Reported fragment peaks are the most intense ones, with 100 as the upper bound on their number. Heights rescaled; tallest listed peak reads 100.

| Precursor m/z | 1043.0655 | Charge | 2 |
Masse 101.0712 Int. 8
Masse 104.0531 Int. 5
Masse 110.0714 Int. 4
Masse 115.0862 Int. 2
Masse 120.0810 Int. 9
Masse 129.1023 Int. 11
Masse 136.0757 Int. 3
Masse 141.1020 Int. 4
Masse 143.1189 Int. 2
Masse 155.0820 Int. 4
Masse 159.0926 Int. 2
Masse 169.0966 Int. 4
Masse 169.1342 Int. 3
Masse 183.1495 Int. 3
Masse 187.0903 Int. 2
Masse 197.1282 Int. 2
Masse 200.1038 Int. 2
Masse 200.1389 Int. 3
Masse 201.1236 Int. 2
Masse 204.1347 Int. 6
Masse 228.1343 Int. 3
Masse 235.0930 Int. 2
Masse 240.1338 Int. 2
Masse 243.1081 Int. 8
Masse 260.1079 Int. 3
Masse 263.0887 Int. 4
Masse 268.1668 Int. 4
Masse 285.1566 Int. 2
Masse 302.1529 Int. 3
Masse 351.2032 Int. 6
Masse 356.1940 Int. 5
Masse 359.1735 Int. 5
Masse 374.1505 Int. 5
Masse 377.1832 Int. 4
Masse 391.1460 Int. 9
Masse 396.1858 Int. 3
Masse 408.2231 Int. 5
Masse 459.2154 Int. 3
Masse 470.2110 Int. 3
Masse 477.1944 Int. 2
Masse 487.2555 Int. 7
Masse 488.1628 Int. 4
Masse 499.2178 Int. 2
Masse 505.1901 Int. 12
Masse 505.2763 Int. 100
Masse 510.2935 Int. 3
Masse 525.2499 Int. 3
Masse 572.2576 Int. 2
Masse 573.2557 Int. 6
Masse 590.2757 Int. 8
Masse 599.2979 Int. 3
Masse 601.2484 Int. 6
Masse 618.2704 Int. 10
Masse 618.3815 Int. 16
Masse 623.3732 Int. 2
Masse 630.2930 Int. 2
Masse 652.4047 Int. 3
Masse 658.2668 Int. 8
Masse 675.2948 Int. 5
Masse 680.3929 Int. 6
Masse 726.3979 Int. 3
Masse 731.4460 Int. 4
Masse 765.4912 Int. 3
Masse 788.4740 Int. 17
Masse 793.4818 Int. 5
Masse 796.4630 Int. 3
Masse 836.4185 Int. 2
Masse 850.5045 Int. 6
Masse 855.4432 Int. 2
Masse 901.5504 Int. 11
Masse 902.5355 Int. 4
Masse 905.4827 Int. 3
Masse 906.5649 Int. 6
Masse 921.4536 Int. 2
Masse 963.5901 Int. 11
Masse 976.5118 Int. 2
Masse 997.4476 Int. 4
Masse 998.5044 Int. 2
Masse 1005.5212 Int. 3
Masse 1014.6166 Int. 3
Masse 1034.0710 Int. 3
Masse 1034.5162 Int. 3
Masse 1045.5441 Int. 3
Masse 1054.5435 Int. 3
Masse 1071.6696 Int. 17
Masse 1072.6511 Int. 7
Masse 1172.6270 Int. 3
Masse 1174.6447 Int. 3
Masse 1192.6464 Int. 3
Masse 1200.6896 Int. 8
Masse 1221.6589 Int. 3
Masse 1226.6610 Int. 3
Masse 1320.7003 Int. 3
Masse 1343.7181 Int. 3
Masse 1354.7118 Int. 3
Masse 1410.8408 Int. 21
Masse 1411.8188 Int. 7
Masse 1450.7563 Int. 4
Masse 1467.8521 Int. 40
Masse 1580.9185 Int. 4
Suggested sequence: MMQNLGPLEGLLGLLPGFGK
Confidence in the match: 99%
Modifications: none
Chemical formula: C95H157N23O25S2
Precursor mass error: +0.1 ppm
Cleavages seen: 14 of 19
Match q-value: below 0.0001
Source protein: Signal recognition particle protein (ffh, B2UPS9)
Protein positions: 337-356
Taxon: Akkermansia muciniphila
Assigned peaks:
immonium Q	101.0712
immonium M	104.0531
immonium F	120.0810
y1-18	129.1023
int. GP	155.0820
int. NL-28	200.1389
y2	204.1347
int. NL	228.1343
a2	235.0930
int. QN	243.1081
int. MQ	260.1079
b2	263.0887
int. LGP	268.1668
int. NLG	285.1566
y3	351.2032
int. QNL	356.1940
int. PGFG	359.1735
int. MQN	374.1505
b3	391.1460
y4	408.2231
a4	477.1944
b4-17	488.1628
b4	505.1901
y5	505.2763
int. PLEGL	510.2935
a5	590.2757
b5-17	601.2484
b5	618.2704
int. PLEGLL	623.3732
b6-17	658.2668
b6	675.2948
y7	731.4460
y8	788.4740
y9	901.5504
b9-17	997.4476
precursor-18(2+)	1034.0710
y11	1071.6696
y12	1200.6896
y14	1410.8408
b14-17	1450.7563
y15	1467.8521
y16	1580.9185

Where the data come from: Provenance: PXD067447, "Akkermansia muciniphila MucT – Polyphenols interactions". The biological source of the sample is Akkermansia muciniphila ATCC BAA-835. Conditions of this sample: strain: MucT (ATCC BAA-835); material: cells; medium: basal medium; treatment: vehicle control; time: 21 h. Enzymatic digestion was performed using trypsin. Fragment spectra were generated by HCD and measured on Orbitrap Exploris 480.